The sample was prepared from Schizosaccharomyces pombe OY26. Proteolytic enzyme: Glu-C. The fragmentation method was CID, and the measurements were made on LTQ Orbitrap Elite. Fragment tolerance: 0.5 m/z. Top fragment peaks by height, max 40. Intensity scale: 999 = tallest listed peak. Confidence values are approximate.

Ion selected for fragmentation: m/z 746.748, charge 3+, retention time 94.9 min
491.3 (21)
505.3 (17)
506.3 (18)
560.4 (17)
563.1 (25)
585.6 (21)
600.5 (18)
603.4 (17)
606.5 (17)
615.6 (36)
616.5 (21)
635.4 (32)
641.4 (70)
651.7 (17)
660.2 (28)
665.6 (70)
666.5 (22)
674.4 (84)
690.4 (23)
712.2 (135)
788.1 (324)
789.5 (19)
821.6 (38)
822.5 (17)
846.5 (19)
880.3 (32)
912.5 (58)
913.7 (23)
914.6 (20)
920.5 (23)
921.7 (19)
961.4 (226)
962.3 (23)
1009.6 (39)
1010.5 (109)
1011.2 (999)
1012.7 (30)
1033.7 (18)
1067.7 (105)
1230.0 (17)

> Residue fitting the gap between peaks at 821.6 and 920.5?
The difference is 98.9, which corresponds to valine (V), residue mass 99.1.

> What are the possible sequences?
ASKFANAVGYPVLVRPSYVLS, probability 0.99

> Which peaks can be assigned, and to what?
y11^2+ at 615.6 | b13^2+ at 660.2 | b19^3+ at 674.4 | b7 at 690.4 | b20^3+ at 712.2 | y7 at 821.6 | y7 13C at 822.5 | y8 at 920.5 | b18^2+ at 961.4 | b10 at 1009.6 | b19^2+ at 1010.5

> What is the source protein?
Carbamoyl phosphate synthase arginine-specific large chain, mitochondrial (arg4, O94313), residues 770 to 790.

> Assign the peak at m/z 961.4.
At m/z 961.4 the ion is b18^2+, which denotes the first 18 residues (ASKFANAVGYPVLVRPSY), charge 2+.

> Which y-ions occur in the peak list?
y7, y8 and y11.